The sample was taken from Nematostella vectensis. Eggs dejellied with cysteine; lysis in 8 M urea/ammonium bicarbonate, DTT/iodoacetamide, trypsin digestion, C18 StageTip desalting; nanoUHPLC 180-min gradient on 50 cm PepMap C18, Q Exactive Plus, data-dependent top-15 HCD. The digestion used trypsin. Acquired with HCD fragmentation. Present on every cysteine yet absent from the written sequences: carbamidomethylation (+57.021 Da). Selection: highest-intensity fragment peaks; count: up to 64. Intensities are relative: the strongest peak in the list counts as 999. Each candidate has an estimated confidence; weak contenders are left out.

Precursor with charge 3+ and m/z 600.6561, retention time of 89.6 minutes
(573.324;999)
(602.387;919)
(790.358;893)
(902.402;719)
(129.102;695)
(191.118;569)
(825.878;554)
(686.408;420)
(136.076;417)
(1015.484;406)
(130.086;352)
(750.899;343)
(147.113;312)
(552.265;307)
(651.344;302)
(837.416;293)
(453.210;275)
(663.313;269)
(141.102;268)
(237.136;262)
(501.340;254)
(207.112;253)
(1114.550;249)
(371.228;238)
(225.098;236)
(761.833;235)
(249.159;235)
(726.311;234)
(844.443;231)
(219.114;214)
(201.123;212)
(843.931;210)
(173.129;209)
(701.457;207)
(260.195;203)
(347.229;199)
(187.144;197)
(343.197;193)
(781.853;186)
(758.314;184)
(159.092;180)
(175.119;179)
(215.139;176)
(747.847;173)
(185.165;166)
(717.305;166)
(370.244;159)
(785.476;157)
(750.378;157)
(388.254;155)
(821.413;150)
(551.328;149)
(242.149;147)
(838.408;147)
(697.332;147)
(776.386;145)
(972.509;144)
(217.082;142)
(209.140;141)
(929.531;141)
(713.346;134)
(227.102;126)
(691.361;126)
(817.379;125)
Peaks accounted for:
y(1) +K: 147.113
y(2) +L: 260.195
y(3) +S: 347.229
y(5) +PE: 573.324
y(6) +L: 686.408
y(7) +V: 785.476
y(13)^2: 750.899
y(14)^2 +W: 843.931
b(7): 902.402
b(8) +I: 1015.484
b(9) +V: 1114.550
y(1)-H2O: 129.102
y(1)-NH3: 130.086
immonium W: 159.092
Proposed sequence: IWSRDEDIVLPESLK [0.99]
PTMs: none
Molecular formula: C81H130N20O26
Calculated mass: 1798.9465 Da
Error: -0.0 ppm
Bonds covered: 9 of 14
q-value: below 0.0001
Probably co-isolated: SEVHVVSTPTKDAAEFVTIQLK (4+), giving b(2) 217.082, y(3) 388.254, b(4) 453.210, y(4) 501.340, y(5) 602.387, b(6) 651.344, y(6) 701.457